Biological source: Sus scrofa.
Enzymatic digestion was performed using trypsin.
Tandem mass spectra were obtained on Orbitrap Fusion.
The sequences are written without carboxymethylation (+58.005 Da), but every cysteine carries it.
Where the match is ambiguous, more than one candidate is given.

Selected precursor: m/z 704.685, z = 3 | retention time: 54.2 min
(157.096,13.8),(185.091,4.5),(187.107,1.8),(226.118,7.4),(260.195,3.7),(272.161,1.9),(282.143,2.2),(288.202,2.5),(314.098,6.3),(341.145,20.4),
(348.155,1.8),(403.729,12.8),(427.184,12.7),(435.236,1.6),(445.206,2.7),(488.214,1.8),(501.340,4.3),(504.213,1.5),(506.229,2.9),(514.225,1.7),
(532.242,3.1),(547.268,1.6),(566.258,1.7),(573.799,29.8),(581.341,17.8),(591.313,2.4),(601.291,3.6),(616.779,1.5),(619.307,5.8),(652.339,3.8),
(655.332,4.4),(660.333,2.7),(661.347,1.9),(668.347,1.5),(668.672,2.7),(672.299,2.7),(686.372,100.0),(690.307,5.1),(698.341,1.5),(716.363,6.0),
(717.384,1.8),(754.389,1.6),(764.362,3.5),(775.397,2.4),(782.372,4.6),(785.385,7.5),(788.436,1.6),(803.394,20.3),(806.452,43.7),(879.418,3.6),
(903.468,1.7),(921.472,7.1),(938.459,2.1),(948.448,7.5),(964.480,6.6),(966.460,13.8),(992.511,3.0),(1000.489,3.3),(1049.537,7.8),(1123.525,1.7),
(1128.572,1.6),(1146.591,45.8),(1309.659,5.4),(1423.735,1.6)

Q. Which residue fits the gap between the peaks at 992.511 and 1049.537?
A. The residue matching the gap of 57.026 is glycine (G), residue mass 57.021.

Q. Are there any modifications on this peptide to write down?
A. None.

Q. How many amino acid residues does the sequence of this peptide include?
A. 20 residues long.

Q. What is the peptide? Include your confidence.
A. SPPSYSALYPGADPQPSHLK (99%)

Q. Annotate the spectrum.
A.
* 260.20 = y2
* 581.34 = y5
* 806.45 = y7
* 403.73 = y7++
* 921.47 = y8
* 992.51 = y9
* 1049.54 = y10
* 1146.59 = y11
* 573.80 = y11++
* 1309.66 = y12
* 655.33 = y12++
* 964.48 = y18++
* 185.09 = b2
* 282.14 = b3
* 532.24 = b5
* 690.31 = b7
* 803.39 = b8
* 966.46 = b9
* 788.44 = y7-H2O
* 903.47 = y8-H2O
* 1128.57 = y11-H2O
* 514.23 = b5-H2O
* 672.30 = b7-H2O
* 785.39 = b8-H2O
* 948.45 = b9-H2O
* 157.10 = a2
* 775.40 = a8
* 938.46 = a9
* 226.12 = PQ internal
* 272.16 = SAL internal
* 341.15 = DPQ internal
* 348.16 = PSY internal
* 435.24 = PSHL internal
* 445.21 = PPSY internal
* 566.26 = PGADPQ internal
* 619.31 = PSYSAL internal

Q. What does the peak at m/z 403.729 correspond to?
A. The signal at m/z 403.729 corresponds to y7++, namely the last 7 residues (PQPSHLK), charge 2+.

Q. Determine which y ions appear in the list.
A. y2, y5, y7, y8, y9, y10, y11, y12 and y18.